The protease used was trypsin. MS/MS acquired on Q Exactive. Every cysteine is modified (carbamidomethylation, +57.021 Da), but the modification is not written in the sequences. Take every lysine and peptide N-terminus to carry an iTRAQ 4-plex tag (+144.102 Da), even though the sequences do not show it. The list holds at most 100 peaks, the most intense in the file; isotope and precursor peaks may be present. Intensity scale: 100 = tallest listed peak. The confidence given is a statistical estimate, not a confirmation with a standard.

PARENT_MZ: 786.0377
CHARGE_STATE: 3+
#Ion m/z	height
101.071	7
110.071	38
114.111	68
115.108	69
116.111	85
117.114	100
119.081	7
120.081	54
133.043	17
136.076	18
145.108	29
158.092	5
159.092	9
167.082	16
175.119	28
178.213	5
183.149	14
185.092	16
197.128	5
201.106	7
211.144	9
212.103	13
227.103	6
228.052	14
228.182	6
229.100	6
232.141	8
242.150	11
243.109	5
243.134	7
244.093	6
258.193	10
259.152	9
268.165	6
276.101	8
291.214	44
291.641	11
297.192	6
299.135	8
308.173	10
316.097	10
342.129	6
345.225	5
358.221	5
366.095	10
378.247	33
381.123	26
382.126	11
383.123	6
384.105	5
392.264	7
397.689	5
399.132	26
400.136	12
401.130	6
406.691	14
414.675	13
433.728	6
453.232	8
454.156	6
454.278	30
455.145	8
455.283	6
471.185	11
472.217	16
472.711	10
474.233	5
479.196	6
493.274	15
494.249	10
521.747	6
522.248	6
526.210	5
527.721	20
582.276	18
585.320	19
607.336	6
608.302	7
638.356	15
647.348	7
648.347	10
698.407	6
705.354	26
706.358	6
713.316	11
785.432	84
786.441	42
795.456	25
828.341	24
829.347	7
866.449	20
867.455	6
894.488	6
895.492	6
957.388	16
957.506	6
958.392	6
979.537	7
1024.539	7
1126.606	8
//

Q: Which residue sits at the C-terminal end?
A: Lysine, symbol K.

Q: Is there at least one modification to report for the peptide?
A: Negative.

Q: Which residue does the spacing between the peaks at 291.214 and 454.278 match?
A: Here the gap is 163.064, a match for tyrosine (Y) with its residue mass of 163.063.

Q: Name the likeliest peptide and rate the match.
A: GHNEMDEPMFTQPLMYK (confidence 0.99)

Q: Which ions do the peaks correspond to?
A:
291.214,y_1
454.278,y_2
585.320,y_3
698.407,y_4
795.456,y_5
453.232,b_3
582.276,b_4
291.641,b_4^2+
713.316,b_5
828.341,b_6
414.675,b_6^2+
957.388,b_7
479.196,b_7^2+
527.721,b_8^2+
342.129,int(DEP)
474.233,int(FTQP)
101.071,Q immonium
110.071,H immonium
120.081,F immonium
136.076,Y immonium
145.108,whole tag
114.111,reporter ion
115.108,reporter ion
116.111,reporter ion
117.114,reporter ion
455.283,y_2 iso1
829.347,b_6 iso1
958.392,b_7 iso1

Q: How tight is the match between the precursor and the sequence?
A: Error in ppm: -1.2 (calculated m/z 786.0387).